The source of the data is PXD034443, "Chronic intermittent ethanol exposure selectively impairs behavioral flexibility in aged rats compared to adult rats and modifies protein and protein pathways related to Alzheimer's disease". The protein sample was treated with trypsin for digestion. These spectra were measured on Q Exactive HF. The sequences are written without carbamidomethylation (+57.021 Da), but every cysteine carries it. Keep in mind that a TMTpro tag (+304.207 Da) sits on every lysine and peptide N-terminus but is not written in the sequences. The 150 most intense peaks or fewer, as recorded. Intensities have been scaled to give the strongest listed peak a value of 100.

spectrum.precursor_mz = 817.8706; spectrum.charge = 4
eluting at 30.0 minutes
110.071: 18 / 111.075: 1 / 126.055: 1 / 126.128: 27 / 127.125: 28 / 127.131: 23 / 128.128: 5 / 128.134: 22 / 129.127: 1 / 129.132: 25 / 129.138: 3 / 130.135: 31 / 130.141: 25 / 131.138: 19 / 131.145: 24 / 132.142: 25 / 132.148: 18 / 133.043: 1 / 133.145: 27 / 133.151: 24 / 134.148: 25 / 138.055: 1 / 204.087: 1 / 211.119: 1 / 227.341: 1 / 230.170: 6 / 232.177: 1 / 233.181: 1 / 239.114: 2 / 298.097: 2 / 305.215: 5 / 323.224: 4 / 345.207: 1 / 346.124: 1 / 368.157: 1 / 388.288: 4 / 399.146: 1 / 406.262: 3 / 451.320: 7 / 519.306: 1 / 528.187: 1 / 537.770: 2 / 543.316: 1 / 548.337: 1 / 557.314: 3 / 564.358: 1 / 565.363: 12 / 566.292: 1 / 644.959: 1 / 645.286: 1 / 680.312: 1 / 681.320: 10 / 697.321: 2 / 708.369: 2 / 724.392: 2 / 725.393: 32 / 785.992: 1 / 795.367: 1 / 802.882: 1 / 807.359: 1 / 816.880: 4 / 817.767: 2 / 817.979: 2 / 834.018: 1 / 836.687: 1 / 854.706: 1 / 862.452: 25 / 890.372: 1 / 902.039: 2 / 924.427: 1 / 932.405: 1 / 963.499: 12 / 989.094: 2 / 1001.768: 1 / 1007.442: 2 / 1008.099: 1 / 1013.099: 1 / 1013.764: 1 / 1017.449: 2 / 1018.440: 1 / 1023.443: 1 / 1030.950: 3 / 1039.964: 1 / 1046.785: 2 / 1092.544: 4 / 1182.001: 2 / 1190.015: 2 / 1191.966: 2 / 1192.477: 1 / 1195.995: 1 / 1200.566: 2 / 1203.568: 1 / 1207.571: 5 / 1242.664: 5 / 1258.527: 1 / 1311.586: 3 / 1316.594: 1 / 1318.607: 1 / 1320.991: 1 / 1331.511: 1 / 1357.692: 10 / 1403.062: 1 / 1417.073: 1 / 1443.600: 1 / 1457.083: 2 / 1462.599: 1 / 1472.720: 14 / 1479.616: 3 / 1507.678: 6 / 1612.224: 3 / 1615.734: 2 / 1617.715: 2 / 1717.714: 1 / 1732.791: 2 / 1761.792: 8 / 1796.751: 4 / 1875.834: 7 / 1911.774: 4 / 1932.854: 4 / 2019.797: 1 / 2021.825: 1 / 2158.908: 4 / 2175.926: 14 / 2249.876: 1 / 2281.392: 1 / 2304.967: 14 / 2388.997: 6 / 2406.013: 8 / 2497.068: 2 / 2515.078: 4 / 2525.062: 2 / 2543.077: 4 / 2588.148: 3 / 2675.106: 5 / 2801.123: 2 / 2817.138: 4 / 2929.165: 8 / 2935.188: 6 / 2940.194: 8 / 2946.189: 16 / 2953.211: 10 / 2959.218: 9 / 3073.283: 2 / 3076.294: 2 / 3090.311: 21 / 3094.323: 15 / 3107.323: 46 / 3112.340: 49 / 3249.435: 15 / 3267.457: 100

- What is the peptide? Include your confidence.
  1. TCDKEDDCENGEDETHCNK [0.99]

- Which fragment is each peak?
  - 451.32: y1
- 565.36: y2
- 725.39: y3
- 862.45: y4
- 963.50: y5
- 1092.54: y6
- 1207.57: y7
- 697.32: y9++
- 1507.68: y10
- 1796.75: y12
- 1911.77: y13
- 2588.15: y16
- 406.26: b1
- 566.29: b2
- 681.32: b3
- 557.31: b4++
- 1242.66: b5
- 1357.69: b6
- 1472.72: b7
- 1761.79: b9
- 1875.83: b10
- 1932.85: b11
- 902.04: b17+++
- 548.34: y2-NH3
- 708.37: y3-NH3
- 537.77: y6-H2O++
- 1318.61: y8-H2O
- 890.37: y12-NH3++
- 1615.73: b8-NH3
- 2158.91: b13-H2O
- 2389.00: b15-H2O
- 2801.12: b18-NH3
- 346.12: int. DET
- 368.16: int. ETH
- 399.15: int. THC
- 528.19: int. ETHC
- 110.07: imm. H
- 133.04: imm. C(cam)
- 305.22: cleaved tag
- 126.13: tag reporter
- 127.13: tag reporter
- 127.13: tag reporter
- 128.13: tag reporter
- 128.13: tag reporter
- 129.13: tag reporter
- 129.13: tag reporter
- 129.14: tag reporter
- 130.14: tag reporter
- 130.14: tag reporter
- 131.14: tag reporter
- 131.15: tag reporter
- 132.14: tag reporter
- 132.15: tag reporter
- 133.15: tag reporter
- 133.15: tag reporter
- 134.15: tag reporter
- 111.08: imm. H M+1

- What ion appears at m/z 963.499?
  The ion y5 gives the peak at m/z 963.499; it corresponds to the last 5 residues (THCNK), charge 1+.